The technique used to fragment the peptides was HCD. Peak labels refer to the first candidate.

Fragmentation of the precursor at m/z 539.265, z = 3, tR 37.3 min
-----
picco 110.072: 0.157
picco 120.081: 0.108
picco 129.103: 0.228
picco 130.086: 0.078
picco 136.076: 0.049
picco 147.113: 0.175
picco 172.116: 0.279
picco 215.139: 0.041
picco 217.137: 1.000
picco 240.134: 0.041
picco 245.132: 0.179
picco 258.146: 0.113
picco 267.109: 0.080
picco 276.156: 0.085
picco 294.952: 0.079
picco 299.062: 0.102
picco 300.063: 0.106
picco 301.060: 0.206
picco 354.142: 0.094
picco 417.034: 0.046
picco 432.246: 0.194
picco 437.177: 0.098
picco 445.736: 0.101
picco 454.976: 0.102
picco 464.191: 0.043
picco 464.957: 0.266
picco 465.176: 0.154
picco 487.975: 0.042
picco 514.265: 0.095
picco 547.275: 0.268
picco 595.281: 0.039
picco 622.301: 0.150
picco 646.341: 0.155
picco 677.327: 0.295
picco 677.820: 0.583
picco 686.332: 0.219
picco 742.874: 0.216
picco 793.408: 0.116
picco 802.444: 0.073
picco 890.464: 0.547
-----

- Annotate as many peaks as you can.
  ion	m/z
a2	217.137
y12-NH3²⁺	677.820
y8	890.464
y12-H2O²⁺	677.327
y5	547.275
y1-H2O	129.103
y12²⁺	686.332
y13²⁺	742.874
y4	432.246
b2	245.132
y1	147.113
immonium H	110.072
y6	646.341
y11²⁺	622.301
y7	793.408
y2-H2O	258.146
immonium F	120.081
y8²⁺	445.736
y9²⁺	514.265
internal SEH	354.142
y2	276.156
internal EH	267.109
y1-NH3	130.086

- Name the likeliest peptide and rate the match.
  MLQSEHPFVN[+0.9840]GVEK (99%)

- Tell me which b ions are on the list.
  b2.